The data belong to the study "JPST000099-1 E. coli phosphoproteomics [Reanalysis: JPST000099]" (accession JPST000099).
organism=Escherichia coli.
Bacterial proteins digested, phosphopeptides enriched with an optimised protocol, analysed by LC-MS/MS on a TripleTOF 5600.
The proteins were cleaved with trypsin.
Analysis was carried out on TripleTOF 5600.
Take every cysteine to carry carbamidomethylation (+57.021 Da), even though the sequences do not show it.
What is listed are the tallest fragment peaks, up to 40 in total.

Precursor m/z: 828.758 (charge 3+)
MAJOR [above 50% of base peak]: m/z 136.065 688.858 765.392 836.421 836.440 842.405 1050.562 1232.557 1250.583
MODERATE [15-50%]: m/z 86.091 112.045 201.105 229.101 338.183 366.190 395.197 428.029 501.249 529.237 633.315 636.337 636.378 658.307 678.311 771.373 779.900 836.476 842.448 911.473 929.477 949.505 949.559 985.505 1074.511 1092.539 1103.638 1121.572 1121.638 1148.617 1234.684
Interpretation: VEHYEIASYGTLATLAEQLGYR (very high)
PTMs: none; Elemental formula: C112H170N28O36; Theoretical neutral mass: 2483.2333 Da; Explained intensity: 43%; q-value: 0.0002; Taxon: Escherichia coli; Observed mass: 2483.252 Da
Fragment assignments:
ion	m/z
y2	338.18
y3	395.20
y5	636.34
y6	765.39
y7	836.42
y8	949.51
y9	1050.56
y11	1234.68
b4	529.24
b6	771.37
b7	842.41
b11	1250.58
b11-H2O	1232.56
a4	501.25